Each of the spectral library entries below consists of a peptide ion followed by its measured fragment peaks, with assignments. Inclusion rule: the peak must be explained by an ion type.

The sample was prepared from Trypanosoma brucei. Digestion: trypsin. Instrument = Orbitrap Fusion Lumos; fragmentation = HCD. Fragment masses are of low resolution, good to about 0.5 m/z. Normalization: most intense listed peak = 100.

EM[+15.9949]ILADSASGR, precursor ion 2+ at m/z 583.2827
157.09 12 y1-H2O
175.15 30 y1
259.13 94 b2-H2O
277.13 54 b2
302.17 13 y3-NH3
372.16 40 b3-H2O
373.15 12 b3-H2O isotope
390.23 28 b3 or y4
477.26 83 y5
478.23 18 y5 isotope
592.30 47 y6
593.28 14 y6 isotope
663.36 100 y7
664.31 28 y7 isotope
776.43 70 y8
777.39 34 y8 isotope
819.47 12 a8
889.57 49 y9
890.55 20 y9 isotope
Probability: 0.99

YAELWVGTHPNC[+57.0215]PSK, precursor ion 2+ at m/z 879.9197
147.11 16 y1
159.08 42 imm W
207.13 36 a2
235.14 70 b2
314.18 21 y3-NH3
331.24 31 y3
364.18 73 b3
459.24 58 b4-H2O
477.21 25 b4
491.24 22 y4
635.39 17 a5
663.41 16 b5
702.40 100 y6
703.34 30 y6 isotope
762.46 18 b6
822.48 23 y7-NH3
839.52 19 y7
979.54 16 y9-H2O
997.55 71 y9
998.46 21 y9 isotope
1096.62 64 y10
1097.63 26 y10 isotope
1282.69 45 y11
1283.66 31 y11 isotope
Probability: 0.99

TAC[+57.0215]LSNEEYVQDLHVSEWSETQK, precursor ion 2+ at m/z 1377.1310
258.15 22 y2-NH3
275.24 19 y2
305.10 14 a3
333.13 68 b3
376.26 49 y3
428.24 17 b4-H2O
446.20 24 b4
487.34 18 y4-H2O
505.25 18 y4 or a5
592.38 46 y5
593.29 19 y5 isotope
759.35 30 b7-NH3
776.36 31 b7
778.48 50 y6
779.43 17 y6 isotope
905.33 15 b8
907.43 31 y7
994.48 100 y8
995.45 52 y8 isotope
1093.56 64 y9
1094.63 28 y9 isotope
1154.49 13 y19++
1212.58 19 y10-H2O
1230.63 47 y10
1231.69 37 y10 isotope
1291.42 17 y21++
1343.76 45 y11
1344.66 23 y11 isotope
1458.81 41 y12
1459.86 28 y12 isotope
1586.79 23 y13
1660.79 20 b14
1667.94 13 y14-H2O
1685.85 27 y14
1686.90 31 y14 isotope
1759.87 20 b15
1760.86 21 b15 isotope
1848.91 18 y15
1850.00 20 y15 isotope
1978.03 22 y16
Probability: 0.99

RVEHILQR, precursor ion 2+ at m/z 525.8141
110.16 17 imm H
129.15 23 a1
157.14 23 y1-H2O
175.19 100 y1
239.22 11 b2-NH3
256.18 16 b2
261.88 29 b4++
286.18 23 y2-NH3
303.21 15 y2
318.28 25 b5++
385.29 23 b3
399.28 14 y3-NH3
416.35 15 y3
447.99 18 y7++
505.38 19 b4-NH3
522.38 52 b4
523.40 12 b4 isotope
529.40 19 y4
607.42 27 a5
618.42 14 b5-NH3
635.40 33 b5
666.48 42 y5
667.45 16 y5 isotope
720.53 18 a6
748.54 37 b6
749.52 13 b6 isotope
795.52 35 y6
796.48 12 y6 isotope
848.55 20 a7
876.62 28 b7
894.61 45 y7
895.59 18 y7 isotope
Probability: 0.99

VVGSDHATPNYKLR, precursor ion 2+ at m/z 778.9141
158.11 16 y1-NH3
171.14 32 a2
175.10 33 y1
199.19 19 b2
550.33 49 y9++
567.30 28 a6
595.29 33 b6
608.00 22 y10++
651.55 19 y11++
666.37 27 b7
680.10 100 y12++
729.70 49 y13++
749.42 16 b8-H2O
767.45 24 b8
769.92 56 precursor-H2O++
790.50 89 y6
791.48 37 y6 isotope
891.61 67 y7
892.63 28 y7 isotope
962.62 61 y8
963.60 30 y8 isotope
1099.75 26 y9
1100.75 18 y9 isotope
1358.78 24 y12
1359.80 19 y12 isotope
Probability: 0.99

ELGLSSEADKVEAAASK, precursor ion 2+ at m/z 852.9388
147.16 37 y1
215.21 67 a2
225.19 73 b2-H2O
234.17 55 y2
243.13 26 b2
272.25 28 a3
300.21 83 b3
305.22 57 y3
376.21 31 y4
385.30 33 a4
402.22 28 y8++
447.28 34 y5
559.23 26 y6-NH3 or a6
576.35 42 y6
675.39 34 y7
731.87 53 y15++
803.49 35 y8
843.79 41 precursor-H2O++
918.57 30 y9
989.59 46 y10
1118.62 32 y11
1205.67 61 y12
1292.75 100 y13
1293.79 42 y13 isotope
1462.88 30 y15
Probability: 0.99